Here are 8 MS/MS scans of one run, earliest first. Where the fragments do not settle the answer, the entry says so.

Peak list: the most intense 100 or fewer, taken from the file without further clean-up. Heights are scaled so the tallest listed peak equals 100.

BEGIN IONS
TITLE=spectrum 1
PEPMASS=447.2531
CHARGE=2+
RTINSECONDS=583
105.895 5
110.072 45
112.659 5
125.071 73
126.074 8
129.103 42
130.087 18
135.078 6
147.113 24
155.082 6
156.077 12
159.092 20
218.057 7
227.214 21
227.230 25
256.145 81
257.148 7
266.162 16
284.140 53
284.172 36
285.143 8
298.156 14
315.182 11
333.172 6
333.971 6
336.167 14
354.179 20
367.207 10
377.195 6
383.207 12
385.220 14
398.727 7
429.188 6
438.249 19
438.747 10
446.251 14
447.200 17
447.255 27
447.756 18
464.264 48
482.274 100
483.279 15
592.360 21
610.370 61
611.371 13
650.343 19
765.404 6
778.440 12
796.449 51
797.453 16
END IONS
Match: PWKPTHK [0.99]
Mass error: -0.3 ppm
Bonds covered: 6 of 6
Species: Danio rerio
Measured neutral mass: 892.492 Da
Fragment assignments:
110.072  imm(H)
129.103  y1-H2O+
130.087  y1-NH3+
147.113  y1+
159.092  imm(W)
256.145  a2+
257.148  a2+ 13C
266.162  y2-H2O+
284.140  b2+
284.172  y2+
285.143  b2+ 13C
315.182  internal-WK
336.167  internal-PTH
367.207  y3-H2O+
385.220  y3+
398.727  y6++
438.249  p-H2O++
438.747  p-H2O++ 13C
447.255  p++
447.756  p++ 13C
464.264  y4-H2O+
482.274  y4+
483.279  y4+ 13C
592.360  y5-H2O+
610.370  y5+
611.371  y5+ 13C
778.440  y6-H2O+
796.449  y6+
797.453  y6+ 13C

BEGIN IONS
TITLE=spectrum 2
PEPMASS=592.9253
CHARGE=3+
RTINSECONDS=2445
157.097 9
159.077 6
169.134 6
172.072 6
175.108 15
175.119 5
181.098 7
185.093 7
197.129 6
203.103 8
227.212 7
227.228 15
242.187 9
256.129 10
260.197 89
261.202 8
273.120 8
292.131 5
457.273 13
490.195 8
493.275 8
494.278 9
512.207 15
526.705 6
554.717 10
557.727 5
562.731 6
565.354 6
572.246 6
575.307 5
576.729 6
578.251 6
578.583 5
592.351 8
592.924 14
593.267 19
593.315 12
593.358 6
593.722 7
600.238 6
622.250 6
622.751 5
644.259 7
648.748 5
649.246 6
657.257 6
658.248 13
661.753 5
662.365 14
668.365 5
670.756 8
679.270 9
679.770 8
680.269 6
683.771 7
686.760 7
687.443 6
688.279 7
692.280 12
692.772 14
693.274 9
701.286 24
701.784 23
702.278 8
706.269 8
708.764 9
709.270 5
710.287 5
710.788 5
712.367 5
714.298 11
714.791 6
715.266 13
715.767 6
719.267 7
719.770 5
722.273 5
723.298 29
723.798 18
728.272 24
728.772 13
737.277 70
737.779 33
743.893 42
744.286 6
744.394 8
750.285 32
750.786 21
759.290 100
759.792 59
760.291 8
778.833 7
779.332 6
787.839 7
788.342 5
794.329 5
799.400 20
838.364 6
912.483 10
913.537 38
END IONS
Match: no confident match
Measured neutral mass: 1775.754 Da

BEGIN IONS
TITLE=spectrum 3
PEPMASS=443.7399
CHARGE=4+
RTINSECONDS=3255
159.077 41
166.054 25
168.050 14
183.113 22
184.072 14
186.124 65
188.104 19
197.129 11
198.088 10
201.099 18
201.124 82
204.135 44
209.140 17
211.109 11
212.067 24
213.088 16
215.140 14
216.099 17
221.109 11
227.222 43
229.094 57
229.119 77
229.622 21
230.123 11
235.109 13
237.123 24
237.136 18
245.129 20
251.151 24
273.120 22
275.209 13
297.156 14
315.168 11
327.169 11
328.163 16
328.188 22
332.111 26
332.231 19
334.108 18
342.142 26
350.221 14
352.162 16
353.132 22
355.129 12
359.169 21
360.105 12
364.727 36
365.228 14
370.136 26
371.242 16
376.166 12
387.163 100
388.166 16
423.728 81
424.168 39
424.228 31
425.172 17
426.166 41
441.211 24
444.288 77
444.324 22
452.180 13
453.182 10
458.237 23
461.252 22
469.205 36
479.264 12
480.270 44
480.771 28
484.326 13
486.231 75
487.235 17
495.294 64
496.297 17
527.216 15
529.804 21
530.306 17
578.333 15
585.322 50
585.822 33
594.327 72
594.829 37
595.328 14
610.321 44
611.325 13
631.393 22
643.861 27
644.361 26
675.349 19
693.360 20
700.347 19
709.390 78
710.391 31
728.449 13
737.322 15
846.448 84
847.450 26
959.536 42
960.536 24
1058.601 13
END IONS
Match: SANNVVEVLHVDYGKK [0.99]
Mass error: +2.3 ppm
Bonds covered: 13 of 15
Measured neutral mass: 1770.930 Da
Fragment assignments:
159.077  b2+
237.136  y6+++
273.120  b3+
275.209  y2+
328.163  internal-NNV
328.188  internal-VVE
332.231  y3+
350.221  internal-VLH
352.162  internal-HVD
359.169  a4+
370.136  b4-NH3+
387.163  b4+
388.166  b4+ 13C
423.728  y7++
424.228  y7++ 13C
458.237  a5+
469.205  b5-NH3+
479.264  internal-EVLH
480.270  y8++
480.771  y8++ 13C
486.231  b5+
487.235  b5+ 13C
495.294  y4+
496.297  y4+ 13C
529.804  y9++
530.306  y9++ 13C
585.322  y10-H2O++
585.822  y10-H2O++ 13C
594.327  y10++
594.829  y10++ 13C
595.328  y10++ 13C2
610.321  y5+
611.325  y5+ 13C
643.861  y11++
644.361  y11++ 13C
709.390  y6+
710.391  y6+ 13C
846.448  y7+
847.450  y7+ 13C
959.536  y8+
960.536  y8+ 13C
1058.601  y9+

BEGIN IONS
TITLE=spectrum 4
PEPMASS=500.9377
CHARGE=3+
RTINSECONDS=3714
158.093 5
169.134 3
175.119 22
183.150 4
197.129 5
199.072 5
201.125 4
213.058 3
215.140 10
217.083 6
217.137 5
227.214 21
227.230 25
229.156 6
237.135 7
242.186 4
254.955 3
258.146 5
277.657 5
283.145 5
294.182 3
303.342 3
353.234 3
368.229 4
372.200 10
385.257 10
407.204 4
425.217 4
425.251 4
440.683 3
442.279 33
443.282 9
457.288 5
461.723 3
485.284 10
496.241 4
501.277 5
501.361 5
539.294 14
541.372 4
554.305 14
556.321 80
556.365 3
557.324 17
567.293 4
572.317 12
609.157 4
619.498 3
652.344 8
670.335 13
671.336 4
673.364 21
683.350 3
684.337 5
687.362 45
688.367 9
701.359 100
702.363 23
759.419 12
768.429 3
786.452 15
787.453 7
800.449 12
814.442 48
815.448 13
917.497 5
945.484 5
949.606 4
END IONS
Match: RQSLSELMNGPIR [0.99]
Mass error: +2.3 ppm
Bonds covered: 9 of 12
Species: Danio rerio
Measured neutral mass: 1499.791 Da
Fragment assignments:
158.093  y1-NH3+
175.119  y1+
199.072  internal-SE-H2O
201.125  internal-SL
217.083  internal-SE
277.657  b5-H2O++
368.229  y3-NH3+
372.200  b3+
385.257  y3+
425.251  y4-NH3+
442.279  y4+
443.282  y4+ 13C
457.288  a4+
485.284  b4+
539.294  y5-NH3+
554.305  b5-H2O+
556.321  y5+
557.324  y5+ 13C
572.317  b5+
670.335  y6-NH3+
671.336  y6-NH3+ 13C
673.364  a6+
683.350  b6-H2O+
684.337  b6-NH3+
687.362  y6+
688.367  y6+ 13C
701.359  b6+
702.363  b6+ 13C
786.452  a7+
787.453  a7+ 13C
800.449  y7+
814.442  b7+
815.448  b7+ 13C
945.484  b8+

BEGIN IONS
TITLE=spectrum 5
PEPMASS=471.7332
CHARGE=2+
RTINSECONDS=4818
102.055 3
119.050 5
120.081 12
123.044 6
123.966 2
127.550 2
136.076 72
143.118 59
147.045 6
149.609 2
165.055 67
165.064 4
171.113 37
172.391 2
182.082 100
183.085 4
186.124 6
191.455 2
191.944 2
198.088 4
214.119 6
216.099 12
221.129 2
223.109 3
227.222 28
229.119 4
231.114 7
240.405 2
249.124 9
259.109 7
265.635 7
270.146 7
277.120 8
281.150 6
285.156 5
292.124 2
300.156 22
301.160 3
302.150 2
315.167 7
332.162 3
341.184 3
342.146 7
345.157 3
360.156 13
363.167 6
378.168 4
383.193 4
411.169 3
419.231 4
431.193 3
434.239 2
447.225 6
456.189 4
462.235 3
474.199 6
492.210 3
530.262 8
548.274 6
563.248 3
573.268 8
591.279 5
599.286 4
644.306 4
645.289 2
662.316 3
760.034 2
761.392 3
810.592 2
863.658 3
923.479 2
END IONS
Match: AVEFTNVY [0.99]
Mass error: +2.5 ppm
Bonds covered: 6 of 7
Species: Danio rerio
Measured neutral mass: 941.452 Da
Fragment assignments:
102.055  imm(E)
120.081  imm(F)
136.076  imm(Y)
143.118  a2+
171.113  b2+
182.082  y1+
183.085  y1+ 13C
186.124  internal-NV-CO
198.088  internal-TN-H2O
214.119  internal-NV
216.099  internal-TN
221.129  internal-FT-CO
229.119  internal-VE
231.114  internal-FT-H2O
249.124  internal-FT
259.109  internal-EF-H2O
277.120  internal-EF
281.150  y2+
300.156  b3+
301.160  b3+ 13C
315.167  internal-TNV
345.157  internal-FTN-H2O
363.167  internal-FTN
378.168  y3-NH3+
419.231  a4+
447.225  b4+
462.235  internal-FTNV
492.210  internal-EFTN
530.262  b5-H2O+
548.274  b5+
644.306  b6-H2O+
645.289  b6-NH3+
662.316  b6+
761.392  b7+

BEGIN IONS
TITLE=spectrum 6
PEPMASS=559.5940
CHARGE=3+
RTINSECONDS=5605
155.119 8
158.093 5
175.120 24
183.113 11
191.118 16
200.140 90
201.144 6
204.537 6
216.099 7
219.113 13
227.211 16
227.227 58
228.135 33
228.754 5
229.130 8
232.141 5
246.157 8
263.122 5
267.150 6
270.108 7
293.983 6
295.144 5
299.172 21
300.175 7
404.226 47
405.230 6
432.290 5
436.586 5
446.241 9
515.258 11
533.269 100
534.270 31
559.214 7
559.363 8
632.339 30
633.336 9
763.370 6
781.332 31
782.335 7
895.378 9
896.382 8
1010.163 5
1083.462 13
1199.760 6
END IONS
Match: NIAFFSTNC[+45.9877]VEGTAR with an M+1 precursor [0.90]
Measured neutral mass: 1675.760 Da (M+1 peak)
Fragment assignments:
158.093  y1-NH3+
175.120  y1+
191.118  internal-AF-CO
200.140  a2+
201.144  a2+ 13C
216.099  internal-TN
219.113  internal-AF
228.135  b2+
229.130  y2-NH3+
246.157  y2+
267.150  internal-FF-CO
295.144  internal-FF
299.172  b3+
300.175  b3+ 13C
404.226  y4+
405.230  y4+ 13C
446.241  b4+
515.258  y5-H2O+
533.269  y5+
534.270  y5+ 13C
632.339  y6+
633.336  y6+ 13C
781.332  y7+
782.335  y7+ 13C
895.378  y8+
896.382  y8+ 13C
1083.462  y10+

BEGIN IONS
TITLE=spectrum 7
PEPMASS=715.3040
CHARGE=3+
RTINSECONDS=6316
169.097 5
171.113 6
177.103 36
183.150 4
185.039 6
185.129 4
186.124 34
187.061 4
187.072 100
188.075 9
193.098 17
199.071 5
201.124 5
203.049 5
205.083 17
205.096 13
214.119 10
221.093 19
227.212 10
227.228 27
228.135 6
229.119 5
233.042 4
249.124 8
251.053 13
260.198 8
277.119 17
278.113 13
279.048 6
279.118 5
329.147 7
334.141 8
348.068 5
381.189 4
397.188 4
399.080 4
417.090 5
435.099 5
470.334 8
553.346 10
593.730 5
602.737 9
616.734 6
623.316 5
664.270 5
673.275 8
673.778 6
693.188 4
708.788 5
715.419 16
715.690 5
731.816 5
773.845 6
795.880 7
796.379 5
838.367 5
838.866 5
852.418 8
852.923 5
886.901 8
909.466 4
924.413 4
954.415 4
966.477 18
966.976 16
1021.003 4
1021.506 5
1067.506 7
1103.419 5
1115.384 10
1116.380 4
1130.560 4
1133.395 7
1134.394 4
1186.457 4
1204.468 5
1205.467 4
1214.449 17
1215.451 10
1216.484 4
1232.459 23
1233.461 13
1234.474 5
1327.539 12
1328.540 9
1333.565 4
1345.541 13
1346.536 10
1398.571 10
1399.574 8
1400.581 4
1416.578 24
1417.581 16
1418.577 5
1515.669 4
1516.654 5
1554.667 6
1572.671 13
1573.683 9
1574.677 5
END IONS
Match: EC[+45.9877]SSEELDHGVLAVGYGFEG [0.90]
Species: Danio rerio
Measured neutral mass: 2142.890 Da
Fragment assignments:
187.072  y2-H2O+
188.075  y2-H2O+ 13C
205.083  y2+
228.135  internal-AVG
251.053  a2+
278.113  internal-GYG
279.048  b2+
279.118  internal-GYG 13C
334.141  y3-H2O+
348.068  b3-H2O+
435.099  b4-H2O+
616.734  b11++
664.270  b12-H2O++
673.275  b12++
673.778  b12++ 13C
693.188  b6-H2O+
708.788  b13++
1115.384  b10-H2O+
1116.380  b10-H2O+ 13C
1133.395  b10+
1134.394  b10+ 13C
1204.468  a11+
1205.467  a11+ 13C
1214.449  b11-H2O+
1215.451  b11-H2O+ 13C
1232.459  b11+
1233.461  b11+ 13C
1234.474  b11+ 13C2
1327.539  b12-H2O+
1328.540  b12-H2O+ 13C
1345.541  b12+
1346.536  b12+ 13C
1398.571  b13-H2O+
1399.574  b13-H2O+ 13C
1400.581  b13-H2O+ 13C2
1416.578  b13+
1417.581  b13+ 13C
1418.577  b13+ 13C2
1515.669  b14+
1554.667  b15-H2O+
1572.671  b15+
1573.683  b15+ 13C
1574.677  b15+ 13C2

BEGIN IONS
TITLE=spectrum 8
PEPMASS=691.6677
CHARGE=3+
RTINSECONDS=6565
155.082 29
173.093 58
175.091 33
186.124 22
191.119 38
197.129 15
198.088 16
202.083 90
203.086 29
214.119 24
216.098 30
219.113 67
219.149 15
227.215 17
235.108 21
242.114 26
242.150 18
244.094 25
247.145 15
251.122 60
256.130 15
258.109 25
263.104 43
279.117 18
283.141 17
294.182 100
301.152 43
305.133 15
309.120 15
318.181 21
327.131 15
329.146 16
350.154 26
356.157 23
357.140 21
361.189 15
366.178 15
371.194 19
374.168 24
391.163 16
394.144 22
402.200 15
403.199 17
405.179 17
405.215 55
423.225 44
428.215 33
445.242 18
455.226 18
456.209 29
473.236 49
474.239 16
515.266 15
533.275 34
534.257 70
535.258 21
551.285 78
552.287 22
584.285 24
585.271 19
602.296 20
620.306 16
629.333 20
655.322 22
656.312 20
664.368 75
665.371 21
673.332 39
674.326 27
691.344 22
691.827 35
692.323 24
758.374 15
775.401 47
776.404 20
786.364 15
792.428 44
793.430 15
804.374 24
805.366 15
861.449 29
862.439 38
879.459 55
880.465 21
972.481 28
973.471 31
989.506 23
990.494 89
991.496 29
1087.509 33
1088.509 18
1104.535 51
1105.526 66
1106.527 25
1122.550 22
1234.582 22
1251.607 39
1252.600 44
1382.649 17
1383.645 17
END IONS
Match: ATSNVFAMFD[Dehydrated]QSQIQEFK [0.60] / ATSNVFAMFDQS[Dehydrated]QIQEFK [0.20] / something unlisted [0.20]
Same sequence; the site is what is uncertain.
Measured neutral mass: 2071.981 Da
Fragment assignments (first sequence):
155.082  b2-H2O+
173.093  b2+
175.091  internal-AM-CO
186.124  internal-NV-CO
191.119  internal-FA-CO
198.088  internal-QS-H2O
202.083  internal-SN
203.086  internal-AM
214.119  internal-NV
216.098  internal-QS
219.113  internal-FA
219.149  internal-VF-CO
242.114  b3-H2O+
242.150  internal-QI
247.145  internal-VF
251.122  internal-MF-CO
258.109  internal-QE
279.117  internal-MF
283.141  internal-SNV-H2O
294.182  y2+
301.152  internal-SNV
318.181  internal-VFA
350.154  internal-FAM
356.157  b4-H2O+
357.140  b4-NH3+
361.189  internal-NVF
371.194  internal-IQE
374.168  b4+
402.200  internal-TSNV
405.179  internal-QEF
405.215  y3-H2O+
423.225  y3+
445.242  a5+
455.226  b5-H2O+
456.209  b5-NH3+
473.236  b5+
474.239  b5+ 13C
533.275  y4-H2O+
534.257  y4-NH3+
535.258  y4-NH3+ 13C
551.285  y4+
552.287  y4+ 13C
602.296  b6-H2O+
620.306  b6+
664.368  y5+
665.371  y5+ 13C
673.332  b7-H2O+
775.401  y6-NH3+
776.404  y6-NH3+ 13C
792.428  y6+
793.430  y6+ 13C
804.374  b8-H2O+
861.449  y7-H2O+
862.439  y7-NH3+
879.459  y7+
880.465  y7+ 13C
989.506  y8-H2O+
990.494  y8-NH3+
991.496  y8-NH3+ 13C
1087.509  y9-NH3+
1088.509  y9-NH3+ 13C
1104.535  y9+
1234.582  y10-NH3+
1251.607  y10+
1252.600  y10+ 13C
1382.649  y11+
1383.645  y11+ 13C

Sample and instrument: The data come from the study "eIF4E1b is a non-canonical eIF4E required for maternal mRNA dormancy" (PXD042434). The sample material stems from Danio rerio. Peptides were generated by digestion with trypsin. Fragmentation used: HCD.